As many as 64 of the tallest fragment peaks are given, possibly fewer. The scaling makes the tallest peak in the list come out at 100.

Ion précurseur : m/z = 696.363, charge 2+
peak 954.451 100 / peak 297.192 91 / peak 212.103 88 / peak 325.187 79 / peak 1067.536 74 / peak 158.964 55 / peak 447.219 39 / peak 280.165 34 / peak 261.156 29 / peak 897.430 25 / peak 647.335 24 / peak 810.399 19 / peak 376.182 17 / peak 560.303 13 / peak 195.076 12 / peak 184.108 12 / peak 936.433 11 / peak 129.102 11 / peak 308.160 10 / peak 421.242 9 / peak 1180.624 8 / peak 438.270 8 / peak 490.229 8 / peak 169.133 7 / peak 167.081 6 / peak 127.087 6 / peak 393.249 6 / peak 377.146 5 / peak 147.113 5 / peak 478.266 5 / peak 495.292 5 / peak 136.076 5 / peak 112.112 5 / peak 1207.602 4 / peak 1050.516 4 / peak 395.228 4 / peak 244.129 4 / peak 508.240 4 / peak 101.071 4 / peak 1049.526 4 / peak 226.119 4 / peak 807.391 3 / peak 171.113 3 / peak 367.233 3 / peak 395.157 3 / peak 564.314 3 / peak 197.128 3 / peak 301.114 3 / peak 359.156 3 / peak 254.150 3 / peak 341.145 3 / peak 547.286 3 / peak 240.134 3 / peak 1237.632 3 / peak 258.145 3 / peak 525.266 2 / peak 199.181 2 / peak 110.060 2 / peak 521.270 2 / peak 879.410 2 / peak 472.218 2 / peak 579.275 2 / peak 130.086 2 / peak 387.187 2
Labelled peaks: y1 at 147.113 | y2 at 261.156 | y3 at 376.182 | y4 at 447.219 | y5 at 560.303 | y6 at 647.335 | y7 at 810.399 | y8 at 897.430 | y9 at 954.451 | y10 at 1067.536 | y11 at 1180.624 | y12 at 1237.632 | b2 at 212.103 | b3 at 325.187 | b4 at 438.270 | b5 at 495.292 | y1-18 at 129.102 | y1-17 at 130.086 | y2-17 at 244.129 | y3-17 at 359.156 | y9-18 at 936.433 | y10-18 at 1049.526 | y10-17 at 1050.516 | y10-18^2+ at 525.266 | b2-17 at 195.076 | b3-17 at 308.160 | b4-17 at 421.242 | b5-17 at 478.266 | b6-18 at 564.314 | a1 at 127.087 | a2 at 184.108 | a3 at 297.192 | int(GI) at 171.113 | int(LGS-18) at 240.134 | int(LGS) at 258.145 | int(ADN) at 301.114 | int(SIAD) at 387.187 | int(GSYS) at 395.157 | Q immonium at 101.071 | Y immonium at 136.076
Peptide: [+26.0157]-QGILGSYSIADNK, probability 85%
Modifications: an acetaldehyde adduct on the N-terminus; Calculated monoisotopic mass: 1390.7092 Da; Matched intensity: 81%; Backbone bonds with an ion: 12 of 12; Protein: Putative streptogramin lyase (NVIE_003330, A0A060HCR5); Residues: 117-129; Order taken from the database: none

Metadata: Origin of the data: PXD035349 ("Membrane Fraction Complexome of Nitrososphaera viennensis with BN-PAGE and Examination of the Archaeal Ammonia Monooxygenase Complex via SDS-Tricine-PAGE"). Sample: Nitrososphaera viennensis EN76. Experimental condition: strain: EN76; material: membrane fraction; medium: freshwater medium with ammonium chloride and pyruvate; setting: continuous bioreactor culture; extract: n-dodecyl-beta-D-maltoside solubilised membrane proteins, gel bands. Cleavage enzyme: trypsin. The experiment used Q Exactive HF as its mass spectrometer. The software merged each recognised isotope cluster into one peak at charge 1.